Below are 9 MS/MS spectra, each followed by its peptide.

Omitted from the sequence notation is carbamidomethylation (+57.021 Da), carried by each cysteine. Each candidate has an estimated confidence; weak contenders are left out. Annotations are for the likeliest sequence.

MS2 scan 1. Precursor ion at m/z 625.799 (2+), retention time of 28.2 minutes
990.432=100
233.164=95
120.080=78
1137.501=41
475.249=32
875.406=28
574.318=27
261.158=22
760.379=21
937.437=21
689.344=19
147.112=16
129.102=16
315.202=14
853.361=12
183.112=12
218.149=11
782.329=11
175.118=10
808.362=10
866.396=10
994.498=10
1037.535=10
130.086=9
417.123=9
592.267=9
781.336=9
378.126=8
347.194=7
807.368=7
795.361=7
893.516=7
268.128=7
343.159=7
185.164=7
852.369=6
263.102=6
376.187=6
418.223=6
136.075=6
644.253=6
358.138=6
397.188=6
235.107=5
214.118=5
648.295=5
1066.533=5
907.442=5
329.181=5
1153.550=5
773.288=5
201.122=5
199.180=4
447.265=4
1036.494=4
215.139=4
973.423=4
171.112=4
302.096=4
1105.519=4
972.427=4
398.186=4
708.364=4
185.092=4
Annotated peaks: 147.112 -> y1, 218.149 -> y2, 347.194 -> y3, 475.249 -> y5, 574.318 -> y6, 689.344 -> y7, 760.379 -> y8, 875.406 -> y9, 990.432 -> y10, 1137.501 -> y11, 261.158 -> b2, 376.187 -> b3, 129.102 -> y1-H2O, 130.086 -> y1-NH3, 201.122 -> y2-NH3, 329.181 -> y3-H2O, 972.427 -> y10-H2O, 233.164 -> a2, 235.107 -> int FD-CO, 263.102 -> int FD, 302.096 -> int DDA, 343.159 -> int ADVG, 378.126 -> int FDD, 417.123 -> int DDAD, 120.080 -> Imm-F, 973.423 -> y10-H2O+i
Possible identities:
  IFDDADVGAEAK, probability 99%
Formula: C54H83N13O21
Backbone bonds with an ion: 10 of 11

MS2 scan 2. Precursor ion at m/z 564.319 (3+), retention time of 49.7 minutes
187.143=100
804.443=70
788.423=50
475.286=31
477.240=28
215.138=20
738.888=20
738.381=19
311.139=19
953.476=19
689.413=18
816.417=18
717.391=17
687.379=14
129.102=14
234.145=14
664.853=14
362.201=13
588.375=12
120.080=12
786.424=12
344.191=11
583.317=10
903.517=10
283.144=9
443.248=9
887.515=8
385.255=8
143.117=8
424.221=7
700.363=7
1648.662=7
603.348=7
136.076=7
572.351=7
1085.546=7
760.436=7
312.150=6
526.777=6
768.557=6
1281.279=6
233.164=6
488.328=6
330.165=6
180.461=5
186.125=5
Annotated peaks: 234.145 -> y2, 362.201 -> y3, 475.286 -> y4, 588.375 -> y5, 689.413 -> y6, 804.443 -> y7, 903.517 -> y8, 488.328 -> b4, 603.348 -> b5, 717.391 -> b6, 788.423 -> b7, 887.515 -> b8, 129.102 -> y1-H2O, 344.191 -> y3-H2O, 786.424 -> y7-H2O, 443.248 -> y8-H2O(2+), 700.363 -> b6-NH3, 1085.546 -> b10-H2O, 760.436 -> a7, 187.143 -> int TI-CO, 215.138 -> int TI, 330.165 -> int DTI, 120.080 -> Imm-F
Possible identities:
  KVLFDNAVDTILQSK, probability 99%
Formula: C76H127N19O24
Backbone bonds with an ion: 10 of 14

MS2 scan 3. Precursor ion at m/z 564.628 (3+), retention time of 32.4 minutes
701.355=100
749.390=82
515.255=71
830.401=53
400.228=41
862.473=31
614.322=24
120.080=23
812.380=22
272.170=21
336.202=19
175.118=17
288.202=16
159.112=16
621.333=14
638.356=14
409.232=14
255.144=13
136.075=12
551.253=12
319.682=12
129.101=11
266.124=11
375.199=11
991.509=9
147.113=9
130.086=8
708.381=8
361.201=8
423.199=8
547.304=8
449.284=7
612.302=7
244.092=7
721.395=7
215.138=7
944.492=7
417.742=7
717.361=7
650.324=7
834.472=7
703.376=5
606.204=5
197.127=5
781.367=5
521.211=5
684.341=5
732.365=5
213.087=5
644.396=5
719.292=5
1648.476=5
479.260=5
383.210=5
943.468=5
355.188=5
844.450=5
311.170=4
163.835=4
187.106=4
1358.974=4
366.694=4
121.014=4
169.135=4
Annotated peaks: 175.118 -> y1, 272.170 -> y2, 400.228 -> y3, 515.255 -> y4, 614.322 -> y5, 701.355 -> y6, 830.401 -> y7, 336.202 -> b3, 449.284 -> b4, 621.333 -> b6, 311.170 -> b6(2+), 749.390 -> b7, 375.199 -> b7(2+), 862.473 -> b8, 991.509 -> b9, 255.144 -> y2-NH3, 812.380 -> y7-H2O, 732.365 -> b7-NH3, 721.395 -> a7, 159.112 -> int SV-CO, 187.106 -> int SV, 244.092 -> int DQ, 423.199 -> int HLGD
Possible identities:
  VVHLGDQLESVDQPR, probability 99%
Formula: C72H118N22O25
Backbone bonds with an ion: 11 of 14

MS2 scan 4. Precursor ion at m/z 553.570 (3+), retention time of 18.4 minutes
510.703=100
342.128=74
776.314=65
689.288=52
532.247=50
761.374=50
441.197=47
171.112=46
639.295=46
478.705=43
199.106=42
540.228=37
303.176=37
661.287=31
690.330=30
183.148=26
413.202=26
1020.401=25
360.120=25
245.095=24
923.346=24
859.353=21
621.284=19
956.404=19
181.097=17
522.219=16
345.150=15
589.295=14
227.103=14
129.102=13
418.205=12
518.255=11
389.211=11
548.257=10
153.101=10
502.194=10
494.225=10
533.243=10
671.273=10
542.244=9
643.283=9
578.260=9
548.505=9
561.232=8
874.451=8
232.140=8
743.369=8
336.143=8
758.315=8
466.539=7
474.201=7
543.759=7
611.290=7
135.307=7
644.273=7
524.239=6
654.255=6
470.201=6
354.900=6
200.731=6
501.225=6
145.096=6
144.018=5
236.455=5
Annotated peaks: 232.140 -> y2, 303.176 -> y3, 418.205 -> y4, 532.247 -> y5, 661.287 -> y6, 776.314 -> y7, 923.346 -> y8, 1020.401 -> y9, 510.703 -> y9(2+), 199.106 -> b2, 540.228 -> b5, 639.295 -> b6, 643.283 -> y6-H2O, 859.353 -> y8-CH4SO, 956.404 -> y9-CH4SO, 478.705 -> y9-CH4SO(2+), 502.194 -> y9-NH3(2+), 181.097 -> b2-H2O, 522.219 -> b5-H2O, 621.284 -> b6-H2O, 171.112 -> a2, 227.103 -> int PE, 245.095 -> int PM[Oxidation], 342.128 -> int PED, 360.120 -> int PM[Oxidation]D, 441.197 -> int PEDV
Possible identities:
  PTPEDVPM[Oxidation]DENDAGR, probability 99%
Formula: C66H103N19O29S
Backbone bonds with an ion: 10 of 14

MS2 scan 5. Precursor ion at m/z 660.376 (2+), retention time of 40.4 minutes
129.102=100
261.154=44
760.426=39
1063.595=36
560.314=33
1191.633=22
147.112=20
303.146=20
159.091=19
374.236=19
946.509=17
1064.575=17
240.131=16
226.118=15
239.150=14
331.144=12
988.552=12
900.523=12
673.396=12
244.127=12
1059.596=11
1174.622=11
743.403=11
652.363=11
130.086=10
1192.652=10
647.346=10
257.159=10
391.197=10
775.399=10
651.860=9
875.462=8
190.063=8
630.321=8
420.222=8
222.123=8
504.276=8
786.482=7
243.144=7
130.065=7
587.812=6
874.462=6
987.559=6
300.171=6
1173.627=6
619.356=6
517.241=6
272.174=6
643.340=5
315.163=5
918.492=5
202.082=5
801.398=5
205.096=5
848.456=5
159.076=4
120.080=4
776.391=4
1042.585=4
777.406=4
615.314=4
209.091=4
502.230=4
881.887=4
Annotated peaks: 147.112 -> y1, 261.154 -> y2, 374.236 -> y3, 560.314 -> y4, 673.396 -> y5, 786.482 -> y6, 900.523 -> y7, 1063.595 -> y8, 1191.633 -> y9, 257.159 -> b2, 420.222 -> b3, 647.346 -> b5, 760.426 -> b6, 946.509 -> b7, 1059.596 -> b8, 1173.627 -> b9, 129.102 -> y1-H2O, 130.086 -> y1-NH3, 243.144 -> y2-H2O, 244.127 -> y2-NH3, 1174.622 -> y9-NH3, 587.812 -> y9-NH3(2+), 239.150 -> b2-H2O, 240.131 -> b2-NH3, 517.241 -> b4-NH3, 630.321 -> b5-NH3, 743.403 -> b6-NH3, 619.356 -> a5, 651.860 -> precursor-NH3(2+), 272.174 -> int IW-CO, 300.171 -> int IW, 391.197 -> int YNI, 504.276 -> int YNII, 159.091 -> Imm-W, 652.363 -> precursor-NH3(2+)+i
Possible identities:
  KQYNIIWLNK, probability 99%
Formula: C63H98N16O15
Backbone bonds with an ion: 9 of 9

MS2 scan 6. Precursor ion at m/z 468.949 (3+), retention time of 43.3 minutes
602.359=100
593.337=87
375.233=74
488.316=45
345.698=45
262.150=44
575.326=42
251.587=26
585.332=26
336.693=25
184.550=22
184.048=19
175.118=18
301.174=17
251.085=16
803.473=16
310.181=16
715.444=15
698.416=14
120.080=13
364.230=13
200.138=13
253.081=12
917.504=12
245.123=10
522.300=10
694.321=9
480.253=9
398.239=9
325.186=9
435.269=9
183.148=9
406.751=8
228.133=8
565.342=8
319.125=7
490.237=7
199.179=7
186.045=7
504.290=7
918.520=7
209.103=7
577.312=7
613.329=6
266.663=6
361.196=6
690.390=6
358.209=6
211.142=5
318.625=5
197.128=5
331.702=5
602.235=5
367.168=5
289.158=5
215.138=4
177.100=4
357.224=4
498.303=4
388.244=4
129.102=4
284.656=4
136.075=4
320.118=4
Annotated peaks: 175.118 -> y1, 262.150 -> y2, 375.233 -> y3, 488.316 -> y4, 602.359 -> y5, 715.444 -> y6, 406.751 -> y7(2+), 364.230 -> b3, 435.269 -> b4, 522.300 -> b5, 593.337 -> b6, 690.390 -> b7, 345.698 -> b7(2+), 803.473 -> b8, 245.123 -> y2-NH3, 357.224 -> y3-H2O, 358.209 -> y3-NH3, 585.332 -> y5-NH3, 698.416 -> y6-NH3, 398.239 -> y7-NH3(2+), 504.290 -> b5-H2O, 575.326 -> b6-H2O, 336.693 -> b7-H2O(2+), 199.179 -> a2, 565.342 -> a6, 183.148 -> int PL-CO, 200.138 -> int LN-CO, 209.103 -> int HA, 211.142 -> int PL, 228.133 -> int LN, 325.186 -> int PLN, 367.168 -> int HASA
Possible identities:
  LLHASAPLNLLSR, probability 99%
Formula: C63H109N19O17
Backbone bonds with an ion: 10 of 12

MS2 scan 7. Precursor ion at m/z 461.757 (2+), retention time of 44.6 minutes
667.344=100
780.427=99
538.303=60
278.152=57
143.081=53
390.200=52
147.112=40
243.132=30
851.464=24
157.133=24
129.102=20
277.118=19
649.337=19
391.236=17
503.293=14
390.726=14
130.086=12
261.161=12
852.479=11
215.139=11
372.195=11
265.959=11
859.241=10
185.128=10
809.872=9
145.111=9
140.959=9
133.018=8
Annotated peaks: 147.112 -> y1, 278.152 -> y2, 391.236 -> y3, 538.303 -> y4, 667.344 -> y5, 780.427 -> y6, 851.464 -> y7, 143.081 -> b2, 129.102 -> y1-H2O, 130.086 -> y1-NH3, 649.337 -> y5-H2O, 157.133 -> int AI-CO, 185.128 -> int AI, 215.139 -> int IE-CO, 243.132 -> int IE, 277.118 -> int EF, 390.200 -> int IEF
Possible identities:
  AAIEFLMK, probability 99%
Formula: C43H71N9O11S
Backbone bonds with an ion: 7 of 7

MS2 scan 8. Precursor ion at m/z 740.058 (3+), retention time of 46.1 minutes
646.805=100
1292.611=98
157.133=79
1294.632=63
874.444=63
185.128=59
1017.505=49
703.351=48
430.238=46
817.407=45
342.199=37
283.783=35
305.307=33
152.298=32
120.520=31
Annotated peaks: 430.238 -> y4, 1292.611 -> y11, 646.805 -> y11(2+), 703.351 -> y12(2+), 817.407 -> y14(2+), 1017.505 -> y18(2+), 185.128 -> b2, 157.133 -> a2, 342.199 -> int IEV
Possible identities:
  IASSLIEVIPTEKYEDTGPR, probability 90%
Formula: C98H160N24O34
Backbone bonds with an ion: 5 of 19

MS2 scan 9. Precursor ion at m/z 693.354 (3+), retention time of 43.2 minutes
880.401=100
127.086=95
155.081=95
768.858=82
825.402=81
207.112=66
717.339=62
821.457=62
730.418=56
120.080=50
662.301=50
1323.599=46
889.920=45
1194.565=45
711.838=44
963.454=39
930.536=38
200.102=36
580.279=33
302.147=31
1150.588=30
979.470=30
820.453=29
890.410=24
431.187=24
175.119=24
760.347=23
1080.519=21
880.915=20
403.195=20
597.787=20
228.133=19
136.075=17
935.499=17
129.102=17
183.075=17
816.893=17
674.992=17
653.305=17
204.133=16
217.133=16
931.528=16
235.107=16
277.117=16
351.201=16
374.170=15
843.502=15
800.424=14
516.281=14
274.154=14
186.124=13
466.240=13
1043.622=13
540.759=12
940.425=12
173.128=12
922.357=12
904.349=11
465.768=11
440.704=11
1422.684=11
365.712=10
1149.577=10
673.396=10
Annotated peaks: 175.119 -> y1, 673.396 -> y6, 730.418 -> y7, 365.712 -> y7(2+), 843.502 -> y8, 930.536 -> y9, 465.768 -> y9(2+), 1043.622 -> y10, 922.357 -> b8, 904.349 -> b8-H2O, 136.075 -> Imm-Y
Possible identities:
  QDNTGNYEILSIGGVDVKR, probability 90%
Formula: C88H144N26O32
Backbone bonds with an ion: 7 of 18

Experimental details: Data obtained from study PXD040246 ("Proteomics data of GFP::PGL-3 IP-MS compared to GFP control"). This one is from Caenorhabditis elegans. The sample: material: embryos; treatment: heat stress (26 °C); extract: GFP-Trap immunoprecipitation. Protease: trypsin. The measurements used Orbitrap Exploris 480 as the mass spectrometer and HCD for fragmentation.